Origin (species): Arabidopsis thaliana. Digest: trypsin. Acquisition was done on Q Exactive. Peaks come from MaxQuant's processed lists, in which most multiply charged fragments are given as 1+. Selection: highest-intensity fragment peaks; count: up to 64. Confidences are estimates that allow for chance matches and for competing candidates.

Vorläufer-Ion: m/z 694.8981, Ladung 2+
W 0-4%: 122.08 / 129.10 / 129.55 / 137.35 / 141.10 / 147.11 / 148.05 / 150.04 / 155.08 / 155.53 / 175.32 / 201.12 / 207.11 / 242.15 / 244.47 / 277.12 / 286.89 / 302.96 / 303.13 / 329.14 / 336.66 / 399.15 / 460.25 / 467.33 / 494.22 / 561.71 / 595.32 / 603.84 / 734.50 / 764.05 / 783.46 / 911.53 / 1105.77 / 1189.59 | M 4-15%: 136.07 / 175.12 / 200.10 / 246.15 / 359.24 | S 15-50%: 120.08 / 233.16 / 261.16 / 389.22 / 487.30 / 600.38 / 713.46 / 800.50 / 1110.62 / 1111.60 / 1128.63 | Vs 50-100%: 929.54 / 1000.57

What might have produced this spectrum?
- FLQAESLLQLAR (prob. 99%)

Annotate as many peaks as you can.
120.08 [imm. F], 175.12 [y1], 200.10 [QA internal], 201.12 [SL internal], 233.16 [a2], 242.15 [LQ internal], 246.15 [y2], 261.16 [b2], 329.14 [QAE internal], 359.24 [y3], 389.22 [b3], 460.25 [b4], 487.30 [y4], 600.38 [y5], 713.46 [y6], 783.46 [y7-NH3], 800.50 [y7], 911.53 [y8-H2O], 929.54 [y8], 1000.57 [y9], 1110.62 [y10-H2O], 1111.60 [y10-NH3], 1128.63 [y10]

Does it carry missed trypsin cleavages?
No site was missed.

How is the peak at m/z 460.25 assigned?
m/z 460.25: b4, the first 4 residues (FLQA), charge 1+.

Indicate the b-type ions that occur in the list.
b2, b3 and b4.

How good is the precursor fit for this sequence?
The m/z should be 694.8985 in theory, so the error is -0.5 ppm.